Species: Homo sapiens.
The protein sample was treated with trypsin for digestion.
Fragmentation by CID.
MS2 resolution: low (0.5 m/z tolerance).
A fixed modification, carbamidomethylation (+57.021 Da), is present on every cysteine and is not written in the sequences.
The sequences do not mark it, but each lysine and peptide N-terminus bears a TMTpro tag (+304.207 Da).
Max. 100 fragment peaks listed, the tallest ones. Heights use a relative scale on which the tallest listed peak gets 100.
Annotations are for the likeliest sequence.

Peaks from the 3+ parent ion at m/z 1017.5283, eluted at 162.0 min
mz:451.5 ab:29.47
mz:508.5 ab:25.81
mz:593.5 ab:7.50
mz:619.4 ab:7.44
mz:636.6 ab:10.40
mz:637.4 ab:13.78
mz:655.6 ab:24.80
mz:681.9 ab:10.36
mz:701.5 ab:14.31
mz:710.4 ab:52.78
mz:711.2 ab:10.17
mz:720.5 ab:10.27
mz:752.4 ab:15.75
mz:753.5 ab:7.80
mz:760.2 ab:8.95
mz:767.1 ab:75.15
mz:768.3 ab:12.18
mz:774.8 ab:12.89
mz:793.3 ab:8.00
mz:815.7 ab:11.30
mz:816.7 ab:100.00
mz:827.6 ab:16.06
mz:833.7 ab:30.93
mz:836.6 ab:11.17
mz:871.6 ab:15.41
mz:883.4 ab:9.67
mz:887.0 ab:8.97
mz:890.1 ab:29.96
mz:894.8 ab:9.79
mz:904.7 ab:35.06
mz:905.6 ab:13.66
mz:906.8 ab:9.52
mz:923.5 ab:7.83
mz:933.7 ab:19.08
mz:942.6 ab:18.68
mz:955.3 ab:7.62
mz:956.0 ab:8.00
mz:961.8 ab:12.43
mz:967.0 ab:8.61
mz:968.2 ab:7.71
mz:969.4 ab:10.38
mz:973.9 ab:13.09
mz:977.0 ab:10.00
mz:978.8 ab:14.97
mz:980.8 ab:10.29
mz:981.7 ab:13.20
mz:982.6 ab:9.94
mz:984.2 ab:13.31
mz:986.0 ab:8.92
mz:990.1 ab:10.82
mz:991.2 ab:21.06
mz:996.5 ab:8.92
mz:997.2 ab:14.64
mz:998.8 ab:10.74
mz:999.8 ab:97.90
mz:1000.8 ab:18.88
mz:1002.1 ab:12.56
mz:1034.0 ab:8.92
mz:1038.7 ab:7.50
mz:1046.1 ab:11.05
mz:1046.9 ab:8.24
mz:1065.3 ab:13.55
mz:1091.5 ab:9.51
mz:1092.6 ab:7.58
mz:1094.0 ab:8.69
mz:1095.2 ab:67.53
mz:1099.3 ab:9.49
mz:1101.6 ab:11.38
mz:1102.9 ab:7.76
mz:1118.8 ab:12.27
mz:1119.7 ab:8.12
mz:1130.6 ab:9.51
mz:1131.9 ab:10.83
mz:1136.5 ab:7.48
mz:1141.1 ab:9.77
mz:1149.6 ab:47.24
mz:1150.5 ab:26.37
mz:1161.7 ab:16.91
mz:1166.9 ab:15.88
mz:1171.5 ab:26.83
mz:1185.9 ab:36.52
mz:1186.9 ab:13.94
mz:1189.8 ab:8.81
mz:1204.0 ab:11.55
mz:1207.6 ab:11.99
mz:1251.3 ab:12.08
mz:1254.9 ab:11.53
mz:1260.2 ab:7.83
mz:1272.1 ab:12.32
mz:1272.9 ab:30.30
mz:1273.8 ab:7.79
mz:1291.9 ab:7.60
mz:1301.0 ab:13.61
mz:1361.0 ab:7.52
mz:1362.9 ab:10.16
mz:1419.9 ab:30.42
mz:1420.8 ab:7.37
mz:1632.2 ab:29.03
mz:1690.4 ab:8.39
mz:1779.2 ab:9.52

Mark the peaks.
- y1, 451.5
- y2, 508.5
- y8^2, 593.5
- b3, 619.4
- y3, 655.6
- b11^2 or y10^2, 710.4
- b4, 720.5
- y11^2, 760.2
- b12^2, 767.1
- b5-H2O, 815.7
- y12^2 or b13^2, 816.7
- y5, 827.6
- b5, 833.7
- b14^2, 890.1
- b6, 904.7
- b6 13C, 905.6
- b15^2, 933.7
- y6, 942.6
- y7-H2O, 981.7
- y7-H2O 13C, 982.6
- y7, 999.8
- b8, 1118.8
- b8 13C, 1119.7
- y8, 1185.9
- y8 13C, 1186.9
- b20-H2O^2, 1189.8
- y9, 1272.9
- y9 13C, 1273.8
- b22-H2O^2, 1291.9
- b22^2, 1301.0
- b10, 1362.9
- y10 or b11, 1419.9
- b13 or y12, 1632.2
- b14, 1779.2

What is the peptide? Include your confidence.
{"DAQTLALTDEGLVFSWGDGDFGK": "99%"}

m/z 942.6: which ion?
The identity of the m/z 942.6 peak is y6: the last 6 residues (DGDFGK), charge 1+.